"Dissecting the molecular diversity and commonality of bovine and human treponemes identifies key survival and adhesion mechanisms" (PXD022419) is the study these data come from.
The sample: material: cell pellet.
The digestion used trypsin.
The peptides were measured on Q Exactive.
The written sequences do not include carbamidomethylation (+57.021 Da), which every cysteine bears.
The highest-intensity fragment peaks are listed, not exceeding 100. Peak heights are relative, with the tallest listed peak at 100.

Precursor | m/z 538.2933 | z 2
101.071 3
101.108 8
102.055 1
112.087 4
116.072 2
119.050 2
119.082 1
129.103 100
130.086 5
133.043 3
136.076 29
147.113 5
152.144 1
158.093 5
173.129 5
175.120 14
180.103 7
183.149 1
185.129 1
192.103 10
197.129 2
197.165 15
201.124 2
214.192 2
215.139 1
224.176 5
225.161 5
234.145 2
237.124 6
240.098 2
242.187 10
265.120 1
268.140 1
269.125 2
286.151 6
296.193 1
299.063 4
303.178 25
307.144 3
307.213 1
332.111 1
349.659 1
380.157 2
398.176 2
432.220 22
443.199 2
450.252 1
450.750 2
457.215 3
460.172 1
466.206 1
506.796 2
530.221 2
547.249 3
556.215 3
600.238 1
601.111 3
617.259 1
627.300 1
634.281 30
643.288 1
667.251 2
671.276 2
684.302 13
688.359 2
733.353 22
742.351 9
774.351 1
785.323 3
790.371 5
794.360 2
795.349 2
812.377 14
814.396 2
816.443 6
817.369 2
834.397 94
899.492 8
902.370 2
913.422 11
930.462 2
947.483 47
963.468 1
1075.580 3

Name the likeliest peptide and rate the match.
  KLTVSDEQR | 0.99

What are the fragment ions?
y1 +R at 175.120, y2 +Q at 303.178, y3 +E at 432.220, y4 +D at 547.249, y5 +S at 634.281, y6 +V at 733.353, y7 +T at 834.397, y8 +L at 947.483, b2 +KL at 242.187, y1-NH3 at 158.093, y2-NH3 at 286.151, y4-NH3 at 530.221, y4-H2O^2+ at 265.120, y5-NH3 at 617.259, y7-NH3 at 817.369, y8-NH3 at 930.462, b2-H2O at 224.176, b2-NH3 at 225.161, a1 at 101.108, a2 at 214.192, p at 1075.580, TV-CO internal at 173.129, LT-H2O internal at 197.129, TV internal at 201.124, LT internal at 215.139, SDE internal at 332.111, SDEQ internal at 460.172, imm(Q) at 101.071, imm(E) at 102.055, imm(R-NH3) at 112.087

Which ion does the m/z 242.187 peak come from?
The m/z 242.187 peak is b2, meaning the first 2 residues (KL), charge 1+.

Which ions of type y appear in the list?
y1, y2, y3, y4, y5, y6, y7 and y8.

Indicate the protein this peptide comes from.
Alpha-mannosidase (FUT82_03790, A0AAE6ISU0, Treponema phagedenis), residues 16 to 24 (other genes whose proteins hold it: 1).

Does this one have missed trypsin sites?
Cleavage was missed after K1, for a total of 1.